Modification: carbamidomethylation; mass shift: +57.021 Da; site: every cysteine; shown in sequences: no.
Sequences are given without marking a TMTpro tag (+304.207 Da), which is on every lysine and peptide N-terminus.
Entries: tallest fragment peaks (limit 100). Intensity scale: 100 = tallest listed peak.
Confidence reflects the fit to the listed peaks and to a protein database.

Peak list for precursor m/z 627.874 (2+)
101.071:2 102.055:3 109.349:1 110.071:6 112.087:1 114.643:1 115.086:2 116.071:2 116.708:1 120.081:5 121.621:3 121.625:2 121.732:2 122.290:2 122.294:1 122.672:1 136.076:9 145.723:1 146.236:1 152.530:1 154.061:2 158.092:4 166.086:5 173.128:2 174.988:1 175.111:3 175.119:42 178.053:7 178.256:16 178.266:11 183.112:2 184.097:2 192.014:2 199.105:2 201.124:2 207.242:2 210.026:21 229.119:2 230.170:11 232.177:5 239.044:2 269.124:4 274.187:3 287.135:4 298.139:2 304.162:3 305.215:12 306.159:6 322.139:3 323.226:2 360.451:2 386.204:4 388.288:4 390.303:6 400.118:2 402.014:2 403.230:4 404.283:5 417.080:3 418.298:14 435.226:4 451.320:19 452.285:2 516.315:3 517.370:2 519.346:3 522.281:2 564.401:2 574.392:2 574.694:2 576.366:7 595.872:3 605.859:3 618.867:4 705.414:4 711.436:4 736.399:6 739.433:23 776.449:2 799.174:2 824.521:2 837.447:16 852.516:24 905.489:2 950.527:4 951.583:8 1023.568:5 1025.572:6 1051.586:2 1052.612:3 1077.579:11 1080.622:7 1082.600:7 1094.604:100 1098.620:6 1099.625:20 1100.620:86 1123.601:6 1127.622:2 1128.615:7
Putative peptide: ITGYIVER
Confidence: 99%
Formula: C51[13C]7H96N12[15N]2O16; Calculated mass: 1253.7304 Da; Explained intensity: 32%; Backbone bonds with an ion: 7 of 7; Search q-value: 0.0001; Source protein: Titin (Ttn, A2ASS6); Precursor neutral mass: 1253.733 Da; Order taken from the database: none
Peak identities: Imm-E 102.055 | Imm-R-NH3 112.087 | Imm-Y 136.076 | y1-NH3 158.092 | y1 175.119 | y2-NH3 287.135 | y2 304.162 | intact tag 305.215 | internal TGY 322.139 | y3-NH3 386.204 | a1 390.303 | y3 403.230 | b1 418.298 | internal TGYI 435.226 | y4 516.315 | b2 519.346 | b3 576.366 | precursor-H2O^2 618.867 | a4 711.436 | y6 736.399 | b4 739.433 | a5 824.521 | y7 837.447 | b5 852.516 | b6 951.583 | b7 1080.622

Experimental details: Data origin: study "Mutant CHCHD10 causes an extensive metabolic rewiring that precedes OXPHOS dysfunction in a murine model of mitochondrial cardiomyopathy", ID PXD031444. Sample organism: Mus musculus. Recorded for this sample: material: heart. The sample was digested using trypsin. Note that the data were acquired on Orbitrap Fusion Lumos with HCD fragmentation.